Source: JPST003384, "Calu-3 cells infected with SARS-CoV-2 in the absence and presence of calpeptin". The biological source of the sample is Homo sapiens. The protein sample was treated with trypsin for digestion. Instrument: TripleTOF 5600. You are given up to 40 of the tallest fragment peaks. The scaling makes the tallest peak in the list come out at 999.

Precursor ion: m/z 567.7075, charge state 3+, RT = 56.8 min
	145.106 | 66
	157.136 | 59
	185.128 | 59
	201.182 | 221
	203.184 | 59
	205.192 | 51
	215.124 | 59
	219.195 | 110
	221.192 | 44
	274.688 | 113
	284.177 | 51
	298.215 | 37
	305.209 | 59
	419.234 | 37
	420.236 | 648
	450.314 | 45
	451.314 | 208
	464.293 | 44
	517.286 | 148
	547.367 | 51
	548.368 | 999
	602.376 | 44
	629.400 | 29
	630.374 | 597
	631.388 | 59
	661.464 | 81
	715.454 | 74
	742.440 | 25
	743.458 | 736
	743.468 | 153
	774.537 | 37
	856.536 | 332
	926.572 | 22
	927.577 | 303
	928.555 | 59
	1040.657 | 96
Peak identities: internal LA at 185.13 | y2++ at 274.69 | whole tag at 305.21 | b1 at 420.24 | y1 at 451.31 | b2 at 517.29 | y2 at 548.37 | a3 at 602.38 | b3 at 630.37 | b4 at 743.46 | y4 at 774.54 | b5 at 856.54 | b6 at 927.58 | b7 at 1040.66
Best hit: (itraq8)-DPLLLAIIPK(itraq8) (confident)
PTMs: an iTRAQ 8-plex tag on the N-terminus and an iTRAQ 8-plex tag on K10
Chemical formula: C67[13C]14H141N17[15N]2O19
Precursor mass error: -3.2 ppm
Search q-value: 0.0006
Protein: Exportin-5 (XPO5, Q9HAV4)
Residues: 387-396
Precursor neutral mass: 1700.101 Da
Order taken from the database: none